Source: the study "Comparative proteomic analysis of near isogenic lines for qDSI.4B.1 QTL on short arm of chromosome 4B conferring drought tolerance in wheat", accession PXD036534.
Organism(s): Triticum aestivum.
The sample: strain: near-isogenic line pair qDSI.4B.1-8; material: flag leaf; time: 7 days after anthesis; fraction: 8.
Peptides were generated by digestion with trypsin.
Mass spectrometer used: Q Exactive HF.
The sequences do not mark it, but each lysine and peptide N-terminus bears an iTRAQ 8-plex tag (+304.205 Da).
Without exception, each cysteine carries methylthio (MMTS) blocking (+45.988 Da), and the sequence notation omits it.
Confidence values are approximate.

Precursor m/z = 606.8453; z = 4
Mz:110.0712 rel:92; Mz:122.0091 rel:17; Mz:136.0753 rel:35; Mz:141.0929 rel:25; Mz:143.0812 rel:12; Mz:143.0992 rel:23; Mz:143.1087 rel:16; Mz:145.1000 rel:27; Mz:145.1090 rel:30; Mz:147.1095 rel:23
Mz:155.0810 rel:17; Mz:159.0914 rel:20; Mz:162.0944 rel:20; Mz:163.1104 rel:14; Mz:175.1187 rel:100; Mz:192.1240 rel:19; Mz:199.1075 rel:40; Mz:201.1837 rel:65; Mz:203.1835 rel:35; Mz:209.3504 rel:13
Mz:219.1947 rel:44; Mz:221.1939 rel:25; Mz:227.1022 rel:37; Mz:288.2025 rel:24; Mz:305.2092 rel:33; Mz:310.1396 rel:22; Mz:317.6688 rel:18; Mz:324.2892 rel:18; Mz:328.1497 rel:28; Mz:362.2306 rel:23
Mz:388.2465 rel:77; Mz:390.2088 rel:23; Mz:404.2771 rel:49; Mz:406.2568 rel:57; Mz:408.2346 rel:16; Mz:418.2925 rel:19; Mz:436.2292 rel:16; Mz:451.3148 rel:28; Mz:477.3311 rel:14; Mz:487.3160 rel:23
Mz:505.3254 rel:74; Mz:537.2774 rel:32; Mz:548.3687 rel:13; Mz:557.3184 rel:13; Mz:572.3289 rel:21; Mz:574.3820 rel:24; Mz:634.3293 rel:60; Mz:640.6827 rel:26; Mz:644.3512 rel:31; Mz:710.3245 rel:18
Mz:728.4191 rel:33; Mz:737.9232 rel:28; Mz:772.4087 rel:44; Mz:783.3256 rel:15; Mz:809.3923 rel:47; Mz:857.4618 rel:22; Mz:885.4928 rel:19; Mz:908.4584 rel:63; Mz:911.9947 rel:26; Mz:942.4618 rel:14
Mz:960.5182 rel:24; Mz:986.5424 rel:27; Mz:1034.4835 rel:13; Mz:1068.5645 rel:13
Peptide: TVPGSGFGQKEGVFHLR
Reliability: 99%
PTMs: only the fixed ones
Monoisotopic mass: 2423.3535 Da
Explained intensity: 33%
Backbone bonds with an ion: 9 of 16
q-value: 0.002
Observed mass: 2423.352 Da
Specificity: one end was not made by the enzyme
Stretches of unproven order: G4-F7, G8-K10, G12-V13, F14-H15
Assigned peaks:
mz,ion
110.0712,Imm-H
175.1187,y1
288.2025,y2
305.2092,whole tag
406.2568,b1
408.2346,y3-NH3
477.3311,a2
487.3160,b2-H2O
505.3254,b2
572.3289,y4
574.3820,a3
640.6827,y15³⁺
728.4191,y6
737.9232,y10²⁺
857.4618,y7
911.9947,y14²⁺
960.5182,y15²⁺